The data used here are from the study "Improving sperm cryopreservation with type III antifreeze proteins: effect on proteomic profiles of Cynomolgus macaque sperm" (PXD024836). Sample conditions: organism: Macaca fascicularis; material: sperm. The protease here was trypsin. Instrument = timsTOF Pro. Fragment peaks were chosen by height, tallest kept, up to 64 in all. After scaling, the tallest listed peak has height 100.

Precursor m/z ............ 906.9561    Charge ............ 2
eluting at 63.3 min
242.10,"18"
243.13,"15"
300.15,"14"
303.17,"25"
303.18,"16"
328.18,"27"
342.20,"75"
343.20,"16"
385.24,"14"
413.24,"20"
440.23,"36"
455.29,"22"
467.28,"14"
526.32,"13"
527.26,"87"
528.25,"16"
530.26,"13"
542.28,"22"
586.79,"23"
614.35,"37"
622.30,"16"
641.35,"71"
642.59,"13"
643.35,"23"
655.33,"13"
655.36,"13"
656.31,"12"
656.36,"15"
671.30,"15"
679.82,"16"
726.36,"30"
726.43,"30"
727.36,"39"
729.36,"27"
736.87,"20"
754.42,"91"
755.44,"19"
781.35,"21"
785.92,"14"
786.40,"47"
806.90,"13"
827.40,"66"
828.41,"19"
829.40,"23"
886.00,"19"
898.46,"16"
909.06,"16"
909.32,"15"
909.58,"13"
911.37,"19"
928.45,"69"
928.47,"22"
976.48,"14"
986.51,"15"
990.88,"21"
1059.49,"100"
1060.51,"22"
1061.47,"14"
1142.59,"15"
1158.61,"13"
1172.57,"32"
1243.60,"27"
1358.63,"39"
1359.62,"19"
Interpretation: IEVIDAIMTTAQSHQR - 99%
Mods: none; Monoisotopic mass: 1811.9200 Da; Share of listed intensity explained: 57%; Cleavages seen: 13 of 15; Observed mass: 1811.898 Da; Termini: one end was not made by the enzyme; Order not fixed by the main ion series: I1-E2, Q15-R16
Annotated peaks:
242.10,"18" [unassigned]
243.13,"15" [b2]
300.15,"14" [unassigned]
303.17,"25" [unassigned]
303.18,"16" [y2]
328.18,"27" [internal VID]
342.20,"75" [b3]
343.20,"16" [unassigned]
385.24,"14" [unassigned]
413.24,"20" [unassigned]
440.23,"36" [y3]
455.29,"22" [b4]
467.28,"14" [unassigned]
526.32,"13" [unassigned]
527.26,"87" [y4]
528.25,"16" [unassigned]
530.26,"13" [y9²⁺]
542.28,"22" [unassigned]
586.79,"23" [y10²⁺]
614.35,"37" [unassigned]
622.30,"16" [y11²⁺]
641.35,"71" [b6]
642.59,"13" [unassigned]
643.35,"23" [unassigned]
655.33,"13" [y5]
655.36,"13" [unassigned]
656.31,"12" [unassigned]
656.36,"15" [unassigned]
671.30,"15" [y12-NH3²⁺]
679.82,"16" [y12²⁺]
726.36,"30" [y6]
726.43,"30" [a7]
727.36,"39" [y13-H2O²⁺]
729.36,"27" [unassigned]
736.87,"20" [unassigned]
754.42,"91" [b7]
755.44,"19" [unassigned]
781.35,"21" [unassigned]
785.92,"14" [y14²⁺]
786.40,"47" [unassigned]
806.90,"13" [unassigned]
827.40,"66" [y7]
828.41,"19" [unassigned]
829.40,"23" [unassigned]
886.00,"19" [unassigned]
898.46,"16" [parent-NH3²⁺]
909.06,"16" [unassigned]
909.32,"15" [unassigned]
909.58,"13" [unassigned]
911.37,"19" [unassigned]
928.45,"69" [unassigned]
928.47,"22" [y8]
976.48,"14" [unassigned]
986.51,"15" [b9]
990.88,"21" [unassigned]
1059.49,"100" [y9]
1060.51,"22" [unassigned]
1061.47,"14" [unassigned]
1142.59,"15" [unassigned]
1158.61,"13" [b11]
1172.57,"32" [y10]
1243.60,"27" [y11]
1358.63,"39" [y12]
1359.62,"19" [unassigned]